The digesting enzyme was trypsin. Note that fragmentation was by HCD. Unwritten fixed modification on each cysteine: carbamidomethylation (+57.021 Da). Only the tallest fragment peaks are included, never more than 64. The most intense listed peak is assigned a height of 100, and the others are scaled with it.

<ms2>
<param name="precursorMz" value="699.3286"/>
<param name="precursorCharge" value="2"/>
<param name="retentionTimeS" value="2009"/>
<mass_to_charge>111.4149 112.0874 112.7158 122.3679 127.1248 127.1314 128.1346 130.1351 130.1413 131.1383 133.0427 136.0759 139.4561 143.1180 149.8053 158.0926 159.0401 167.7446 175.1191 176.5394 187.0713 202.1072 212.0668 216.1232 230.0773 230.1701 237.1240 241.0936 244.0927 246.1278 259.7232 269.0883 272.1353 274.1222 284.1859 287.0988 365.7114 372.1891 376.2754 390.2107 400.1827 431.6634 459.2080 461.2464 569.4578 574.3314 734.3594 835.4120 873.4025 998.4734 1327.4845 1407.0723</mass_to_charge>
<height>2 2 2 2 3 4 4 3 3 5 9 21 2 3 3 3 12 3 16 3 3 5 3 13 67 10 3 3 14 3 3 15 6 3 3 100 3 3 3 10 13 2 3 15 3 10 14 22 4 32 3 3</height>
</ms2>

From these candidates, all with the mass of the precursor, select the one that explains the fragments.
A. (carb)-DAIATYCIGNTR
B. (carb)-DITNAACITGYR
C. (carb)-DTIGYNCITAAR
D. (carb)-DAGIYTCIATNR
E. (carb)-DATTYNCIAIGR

The answer is (carb)-DAGIYTCIATNR, option D.

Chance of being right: 99%
Fragment annotation: 175.1191 = y1 +R, 390.2107 = y3 +TN, 461.2464 = y4 +A, 574.3314 = y5 +I, 734.3594 = y6 +C, 835.4120 = y7 +T, 998.4734 = y8 +Y, 159.0401 = b1 +(carb)-D, 230.0773 = b2 +A, 287.0988 = b3 +G, 400.1827 = b4 +I, 158.0926 = y1-NH3, 272.1353 = y2-NH3, 212.0668 = b2-H2O, 269.0883 = b3-H2O, 372.1891 = a4, 246.1278 = int CI-CO, 274.1222 = int CI, 112.0874 = R-NH3 immonium, 133.0427 = C(cam) immonium, 136.0759 = Y immonium